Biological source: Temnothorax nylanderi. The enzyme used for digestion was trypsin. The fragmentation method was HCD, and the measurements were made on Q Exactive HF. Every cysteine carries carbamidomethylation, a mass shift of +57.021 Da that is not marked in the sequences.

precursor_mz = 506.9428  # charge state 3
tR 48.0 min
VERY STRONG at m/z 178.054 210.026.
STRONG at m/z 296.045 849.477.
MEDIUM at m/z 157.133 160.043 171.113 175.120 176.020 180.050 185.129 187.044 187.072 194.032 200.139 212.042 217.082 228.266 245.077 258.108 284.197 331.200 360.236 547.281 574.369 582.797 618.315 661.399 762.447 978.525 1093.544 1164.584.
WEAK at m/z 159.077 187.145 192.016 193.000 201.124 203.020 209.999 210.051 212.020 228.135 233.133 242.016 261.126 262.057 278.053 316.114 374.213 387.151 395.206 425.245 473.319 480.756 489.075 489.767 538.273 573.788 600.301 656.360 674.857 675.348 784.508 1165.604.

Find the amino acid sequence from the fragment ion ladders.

Charge 3+ and m/z 506.9428 put the neutral mass of the precursor at 1517.807 Da.

The y series goes from the C-terminus, and its starting value is water plus a proton (19.018):
y1 175.120: +156.102 = R
y3 360.236: +185.116 = perhaps G + K (order unknown)
y4 473.319: +113.083 = L/I
y5 574.369: +101.050 = T
y6 661.399: +87.030 = S
y7 762.447: +101.048 = T
y8 849.477: +87.030 = S
y9 978.525: +129.048 = E
y10 1093.544: +115.019 = D
y11 1164.584: +71.040 = A
Remaining mass between the last y ion and MH+: 354.23 = an unresolved gap

b-ion ladder, read starting at the N-terminus, from a single proton (1.007):
b2 171.113: +170.106 = perhaps A + V, or G + L/I (order unknown)
b3 284.197: +113.084 = L/I

Joining the ladders at b 284.197 and y 1164.584: 71.04 = A

So far the sequence reads [170.106]LAADESTSTL[185.116]R, with masses in place of the unread parts. L stands for leucine or isoleucine, which have the same mass.

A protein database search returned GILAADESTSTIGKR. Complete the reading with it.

- GI: calculated 170.106, observed 170.106
- GK: calculated 185.116, observed 185.116
Its calculated mass is 1517.805 Da, and the precursor gives 1517.807.

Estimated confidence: 99%
Interpreted peaks:
y8+: 849.48
y6+: 661.40
y7+: 762.45
b2+: 171.11
y12++: 618.32
y11++: 582.80
y10+: 1093.54
y10++: 547.28
y9+: 978.53
y3+: 360.24
y1+: 175.12
int(AAD): 258.11
y11+: 1164.58
y5+: 574.37
y6++: 331.20
b3+: 284.20
y8++: 425.25
y9-H2O++: 480.76
y9++: 489.77
y4+: 473.32
int(ADE): 316.11
y11-H2O++: 573.79
y10-H2O++: 538.27
int(AADE): 387.15
y13++: 674.86